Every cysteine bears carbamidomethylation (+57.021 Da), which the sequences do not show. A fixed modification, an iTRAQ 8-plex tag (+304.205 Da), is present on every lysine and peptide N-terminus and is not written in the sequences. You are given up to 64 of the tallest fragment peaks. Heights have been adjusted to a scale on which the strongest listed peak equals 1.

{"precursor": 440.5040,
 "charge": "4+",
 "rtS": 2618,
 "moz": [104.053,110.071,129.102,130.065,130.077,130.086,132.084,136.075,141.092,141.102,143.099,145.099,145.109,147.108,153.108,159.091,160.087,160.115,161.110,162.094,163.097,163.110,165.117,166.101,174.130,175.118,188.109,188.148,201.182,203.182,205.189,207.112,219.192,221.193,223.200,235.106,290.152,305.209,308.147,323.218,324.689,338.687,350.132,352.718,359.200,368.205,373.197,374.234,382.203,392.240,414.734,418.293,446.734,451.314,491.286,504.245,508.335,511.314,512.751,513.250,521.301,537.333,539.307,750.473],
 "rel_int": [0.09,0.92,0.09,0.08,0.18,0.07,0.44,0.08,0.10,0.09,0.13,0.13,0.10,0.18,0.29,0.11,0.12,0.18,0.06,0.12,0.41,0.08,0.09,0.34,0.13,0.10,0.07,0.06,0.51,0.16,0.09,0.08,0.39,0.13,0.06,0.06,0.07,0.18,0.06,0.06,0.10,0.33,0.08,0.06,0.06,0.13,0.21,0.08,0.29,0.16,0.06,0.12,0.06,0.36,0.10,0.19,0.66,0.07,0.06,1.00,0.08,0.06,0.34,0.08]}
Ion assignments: y1 451.314, y2 508.335, b1 392.240, b2 539.307, b3++ 338.687, b4++ 382.203, b6++ 513.250, b2-H2O 521.301, b4-H2O++ 373.197, b5-H2O++ 446.734, b6-H2O++ 504.245, a2 511.314, int SF-CO 207.112, int SF 235.106, int SFD 350.132, immonium H 110.071, cleaved tag 305.209
Call: SFHSFDLIGK
Estimated probability: 0.99
Molecular formula: C68[13C]14H127N19[15N]2O21; Precursor mass error: -3.2 ppm; Cleavages seen: 7 of 9; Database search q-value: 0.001; Protein match: Uncharacterized protein (PCOR1329_LOCUS79315, A0ABN9XWT9)

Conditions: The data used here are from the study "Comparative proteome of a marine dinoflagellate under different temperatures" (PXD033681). Derived from Prorocentrum donghaiense. Conditions of this sample: material: cells; medium: K medium in filtered seawater (30 psu); itraq mix: 19, 22, 25 and 28 °C, two biological replicates each. Digestion protease: trypsin. MS/MS on Q Exactive, fragmentation by HCD.